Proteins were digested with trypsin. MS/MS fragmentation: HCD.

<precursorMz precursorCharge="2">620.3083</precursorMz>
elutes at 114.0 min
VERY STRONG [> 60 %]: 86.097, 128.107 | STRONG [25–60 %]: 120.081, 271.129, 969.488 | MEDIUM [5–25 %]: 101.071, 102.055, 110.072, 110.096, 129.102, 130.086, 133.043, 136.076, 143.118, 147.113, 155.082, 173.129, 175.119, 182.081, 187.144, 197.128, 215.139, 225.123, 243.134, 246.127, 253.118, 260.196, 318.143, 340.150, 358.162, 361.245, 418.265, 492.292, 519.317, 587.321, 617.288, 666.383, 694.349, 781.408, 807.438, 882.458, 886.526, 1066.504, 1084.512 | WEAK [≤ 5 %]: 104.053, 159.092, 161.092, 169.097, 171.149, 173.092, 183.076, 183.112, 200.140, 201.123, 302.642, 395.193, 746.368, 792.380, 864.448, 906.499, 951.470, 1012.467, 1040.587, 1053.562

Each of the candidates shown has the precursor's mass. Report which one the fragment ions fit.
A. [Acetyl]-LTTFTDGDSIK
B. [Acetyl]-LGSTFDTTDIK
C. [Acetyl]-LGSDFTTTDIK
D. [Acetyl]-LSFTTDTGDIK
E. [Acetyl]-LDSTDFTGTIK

The answer is E.

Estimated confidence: confident
Ions assigned: 86.097 L/I immonium; 120.081 F immonium; 128.107 a1+; 129.102 y1-H2O+; 130.086 y1-NH3+; 147.113 y1+; 187.144 int. TI-CO; 197.128 int. TI-H2O; 215.139 int. TI; 243.134 a2+; 253.118 b2-H2O+; 260.196 y2+; 271.129 b2+; 340.150 b3-H2O+; 358.162 b3+; 361.245 y3+; 418.265 y4+; 519.317 y5+; 666.383 y6+; 781.408 y7+; 864.448 y8-H2O+; 882.458 y8+; 951.470 y9-H2O+; 969.488 y9+; 1066.504 y10-H2O+; 1084.512 y10+